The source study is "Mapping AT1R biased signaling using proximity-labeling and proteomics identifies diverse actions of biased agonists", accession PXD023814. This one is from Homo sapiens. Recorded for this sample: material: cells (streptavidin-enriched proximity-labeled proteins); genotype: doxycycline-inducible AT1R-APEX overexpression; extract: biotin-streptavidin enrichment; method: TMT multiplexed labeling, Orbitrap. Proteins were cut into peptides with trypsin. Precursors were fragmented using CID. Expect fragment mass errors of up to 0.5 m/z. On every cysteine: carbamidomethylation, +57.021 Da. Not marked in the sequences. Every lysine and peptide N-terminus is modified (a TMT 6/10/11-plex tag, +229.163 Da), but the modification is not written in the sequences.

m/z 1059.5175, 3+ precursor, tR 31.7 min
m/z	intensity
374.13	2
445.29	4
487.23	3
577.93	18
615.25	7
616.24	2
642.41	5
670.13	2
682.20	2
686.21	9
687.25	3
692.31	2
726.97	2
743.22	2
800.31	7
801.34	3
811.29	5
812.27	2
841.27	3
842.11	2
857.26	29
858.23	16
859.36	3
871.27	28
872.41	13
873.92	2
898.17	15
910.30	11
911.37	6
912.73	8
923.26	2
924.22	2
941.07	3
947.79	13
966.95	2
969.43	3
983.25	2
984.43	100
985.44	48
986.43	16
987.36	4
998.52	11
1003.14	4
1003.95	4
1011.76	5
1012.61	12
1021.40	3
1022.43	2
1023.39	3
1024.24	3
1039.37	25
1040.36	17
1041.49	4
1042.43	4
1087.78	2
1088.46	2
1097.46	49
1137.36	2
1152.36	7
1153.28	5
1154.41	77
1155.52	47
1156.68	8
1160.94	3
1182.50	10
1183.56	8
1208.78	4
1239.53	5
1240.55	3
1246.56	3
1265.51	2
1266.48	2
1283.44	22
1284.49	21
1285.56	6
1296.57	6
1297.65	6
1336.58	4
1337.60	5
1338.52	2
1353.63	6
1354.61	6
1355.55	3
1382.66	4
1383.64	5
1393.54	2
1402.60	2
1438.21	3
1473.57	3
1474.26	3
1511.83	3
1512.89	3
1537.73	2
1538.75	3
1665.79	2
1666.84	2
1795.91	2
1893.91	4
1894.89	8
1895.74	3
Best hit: QEQAGQLPTGGGPSQEVEPAEGPEEAAAGR (very high)
Modifications: only the fixed ones
Molecular formula: C129[13C]4H211N38[15N]O51
Precursor mass error: +2.7 ppm
Intensity explained: 72%
Bond coverage: 18 of 29
Protein: Piezo-type mechanosensitive ion channel component 1 (PIEZO1, Q92508)
Order not shown by the fragments: Q1-E2, P8-T9, P13-S14, P19-E21, P23-A26, A27-R30
Fragment annotation:
374.13	y(4)
800.31	y(8)
857.26	y(9)
1154.41	y(12)
577.93	y(12)(2+)
1283.44	y(13)
1382.66	y(14)
912.73	y(18)(2+)
1097.46	y(23)(2+)
487.23	b(2)
615.25	b(3)
686.21	b(4)
743.22	b(5)
871.27	b(6)
984.43	b(7)
1182.50	b(9)
1239.53	b(10)
1296.57	b(11)
1353.63	b(12)
1537.73	b(14)
1665.79	b(15)
898.17	b(16)(2+)
1893.91	b(17)
947.79	b(17)(2+)
811.29	y(16)-H2O(2+)
1039.37	y(11)-H2O or y(22)-H2O(2+)
616.24	b(3) 13C
687.25	b(4) 13C
801.34	y(8) 13C
858.23	y(9) 13C
872.41	b(6) 13C
985.44	b(7) 13C
1155.52	y(12) 13C
1183.56	b(9) 13C
1240.55	b(10) 13C
1284.49	y(13) 13C
1297.65	b(11) 13C
1354.61	b(12) 13C
1666.84	b(15) 13C